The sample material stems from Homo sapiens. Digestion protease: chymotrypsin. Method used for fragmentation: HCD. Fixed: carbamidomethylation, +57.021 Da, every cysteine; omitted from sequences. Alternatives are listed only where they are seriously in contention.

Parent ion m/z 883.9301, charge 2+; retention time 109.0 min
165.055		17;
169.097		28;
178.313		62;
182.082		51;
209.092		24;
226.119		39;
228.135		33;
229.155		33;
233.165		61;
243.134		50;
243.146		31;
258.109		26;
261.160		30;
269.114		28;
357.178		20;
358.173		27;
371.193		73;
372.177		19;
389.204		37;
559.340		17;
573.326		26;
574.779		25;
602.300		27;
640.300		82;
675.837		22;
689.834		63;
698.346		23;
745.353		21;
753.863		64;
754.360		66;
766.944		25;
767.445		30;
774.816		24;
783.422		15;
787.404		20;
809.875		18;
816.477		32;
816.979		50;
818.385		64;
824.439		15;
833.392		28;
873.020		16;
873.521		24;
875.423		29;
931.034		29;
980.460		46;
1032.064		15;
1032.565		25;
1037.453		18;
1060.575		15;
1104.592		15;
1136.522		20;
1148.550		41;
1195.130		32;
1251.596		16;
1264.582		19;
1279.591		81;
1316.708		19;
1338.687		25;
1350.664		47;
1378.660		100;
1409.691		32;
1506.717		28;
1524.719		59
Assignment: NKDGFRDFPAMVQEL (99%)
Mods: none
Calculated monoisotopic mass: 1765.8458 Da
Cleavages seen: 9 of 14
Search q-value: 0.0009
Source protein: Lysosomal alpha-glucosidase (GAA, P10253)
Taxon: Homo sapiens
Precursor neutral mass: 1765.846 Da
Peaks accounted for: 1378.660 [b12] | 640.300 [b11^2] | 1279.591 [b11] | 371.193 [y3-H2O] | 754.360 [b13^2 M+1] | 818.385 [b14^2] | 753.863 [b13^2] | 689.834 [b12^2] | 1524.719 [y13] | 243.134 [y2-H2O] | 1350.664 [a12] | 980.460 [b8] | 1148.550 [b10] | 226.119 [b2-NH3] | 389.204 [y3] | 228.135 [VQ internal] | 1409.691 [y12] | 243.146 [b2] | 875.423 [precursor-NH3^2] | 833.392 [b7] | 1506.717 [b13] | 169.097 [PA internal] | 358.173 [b3] | 258.109 [QE internal] | 574.779 [b10^2] | 745.353 [b13-NH3^2] | 357.178 [VQE internal] | 787.404 [y7] | 372.177 [y3-NH3] | 809.875 [b14-NH3^2] | 1251.596 [a11]